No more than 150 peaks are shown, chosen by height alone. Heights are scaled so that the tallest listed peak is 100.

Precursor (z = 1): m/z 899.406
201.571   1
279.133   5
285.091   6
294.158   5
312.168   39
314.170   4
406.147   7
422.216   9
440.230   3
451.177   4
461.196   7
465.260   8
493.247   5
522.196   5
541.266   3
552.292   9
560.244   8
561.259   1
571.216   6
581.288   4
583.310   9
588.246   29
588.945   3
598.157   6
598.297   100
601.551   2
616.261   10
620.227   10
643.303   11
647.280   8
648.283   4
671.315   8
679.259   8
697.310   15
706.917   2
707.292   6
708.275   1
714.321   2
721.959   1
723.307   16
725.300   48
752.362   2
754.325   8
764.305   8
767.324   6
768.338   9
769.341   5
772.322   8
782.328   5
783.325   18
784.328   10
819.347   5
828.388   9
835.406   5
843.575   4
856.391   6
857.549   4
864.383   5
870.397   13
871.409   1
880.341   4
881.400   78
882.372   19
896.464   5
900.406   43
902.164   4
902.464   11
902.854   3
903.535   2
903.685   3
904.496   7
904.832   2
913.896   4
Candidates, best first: {"WDGTQHGV": "near certain"}
Molecular formula: C39H54N12O13 | Calculated monoisotopic mass: 898.3933 Da | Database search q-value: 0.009 | Measured neutral mass: 898.399 Da
Annotation:
- y3 +HGV, 312.168
- y4 +Q, 440.230
- y5 +T, 541.266
- y6 +G, 598.297
- b5, 588.246
- b6 +H, 725.300
- b7 +G, 782.328
- y3-18, 294.158
- y4-18, 422.216
- b5-17, 571.216
- b6-18, 707.292
- b6-17, 708.275
- b7-18, 764.305
- a5, 560.244
- a6, 697.310
- a7, 754.325
- p-18, 881.400
- p-17, 882.372

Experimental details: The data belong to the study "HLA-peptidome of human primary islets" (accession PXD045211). Sample: Homo sapiens. The sample: material: pancreatic islets; clinical group: non-diabetic donor; treatment: none (untreated); extract: HLA class I-bound peptides (W6/32 immunoprecipitation). Which protease was used? None; the peptides were measured undigested. Analysis was carried out on timsTOF SCP.